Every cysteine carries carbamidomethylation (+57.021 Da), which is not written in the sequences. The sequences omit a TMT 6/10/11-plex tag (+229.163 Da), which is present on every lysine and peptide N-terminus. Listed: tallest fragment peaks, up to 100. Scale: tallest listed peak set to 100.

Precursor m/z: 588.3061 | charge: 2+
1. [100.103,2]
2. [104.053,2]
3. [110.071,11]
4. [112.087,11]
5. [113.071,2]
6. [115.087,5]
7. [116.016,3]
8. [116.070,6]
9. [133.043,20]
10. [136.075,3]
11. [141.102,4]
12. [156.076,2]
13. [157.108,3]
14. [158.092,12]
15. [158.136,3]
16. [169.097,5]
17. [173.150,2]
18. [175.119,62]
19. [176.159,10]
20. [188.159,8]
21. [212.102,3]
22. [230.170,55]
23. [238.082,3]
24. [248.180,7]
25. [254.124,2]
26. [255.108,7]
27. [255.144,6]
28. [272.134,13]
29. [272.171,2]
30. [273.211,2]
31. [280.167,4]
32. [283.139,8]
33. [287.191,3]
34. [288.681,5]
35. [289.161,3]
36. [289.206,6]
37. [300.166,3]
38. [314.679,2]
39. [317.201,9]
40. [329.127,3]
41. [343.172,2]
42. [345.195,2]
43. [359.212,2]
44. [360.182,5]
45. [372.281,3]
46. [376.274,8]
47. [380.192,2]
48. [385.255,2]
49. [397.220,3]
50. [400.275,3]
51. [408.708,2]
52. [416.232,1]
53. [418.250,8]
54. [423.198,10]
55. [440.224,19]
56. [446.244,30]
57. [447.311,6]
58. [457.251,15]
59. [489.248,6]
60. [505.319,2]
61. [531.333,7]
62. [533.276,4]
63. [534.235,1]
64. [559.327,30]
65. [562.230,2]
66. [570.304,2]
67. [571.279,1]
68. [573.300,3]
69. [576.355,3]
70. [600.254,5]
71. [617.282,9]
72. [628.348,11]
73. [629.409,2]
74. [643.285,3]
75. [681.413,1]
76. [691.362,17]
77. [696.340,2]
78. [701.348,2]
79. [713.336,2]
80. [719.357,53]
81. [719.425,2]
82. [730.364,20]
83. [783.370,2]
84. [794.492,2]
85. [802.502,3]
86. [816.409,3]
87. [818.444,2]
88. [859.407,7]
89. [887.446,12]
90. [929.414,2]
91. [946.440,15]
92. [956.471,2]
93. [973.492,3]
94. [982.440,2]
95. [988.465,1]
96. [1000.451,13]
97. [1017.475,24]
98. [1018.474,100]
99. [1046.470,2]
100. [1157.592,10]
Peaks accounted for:
| m/z | ion |
|---|---|
| 175.119 | y1 +R |
| 289.161 | y2 +N |
| 457.251 | y4 +PA |
| 617.282 | y5 +C |
| 730.364 | y6 +L |
| 859.407 | y7 +E |
| 317.201 | b1 +S |
| 446.244 | b2 +E |
| 559.327 | b3 +L |
| 719.357 | b4 +C |
| 816.409 | b5 +P |
| 887.446 | b6 +A |
| 157.108 | y1-H2O |
| 158.092 | y1-NH3 |
| 272.134 | y2-NH3 |
| 343.172 | y3-NH3 |
| 440.224 | y4-NH3 |
| 600.254 | y5-NH3 |
| 713.336 | y6-NH3 |
| 701.348 | b4-H2O |
| 289.206 | a1 |
| 418.250 | a2 |
| 531.333 | a3 |
| 691.362 | a4 |
| 283.139 | internal-PAN |
| 329.127 | internal-CPA |
| 112.087 | imm R-NH3 |
| 133.043 | imm C(cam) |
| 230.170 | tag ion |
Assignment: SELCPANR - 99%
Modified residues: only the fixed ones
Chemical formula: C45[13C]4H83N14[15N]O16S
Calculated monoisotopic mass: 1174.5967 Da
Explained intensity: 53%
Backbone bonds with an ion: 7 of 7
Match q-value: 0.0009
Order taken from the database: none

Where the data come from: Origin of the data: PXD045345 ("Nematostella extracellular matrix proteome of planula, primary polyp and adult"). Organism: Nematostella vectensis. The sample: material: decellularized mesoglea (extracellular matrix). The enzyme used for digestion was trypsin. The experiment used Q Exactive as its mass spectrometer.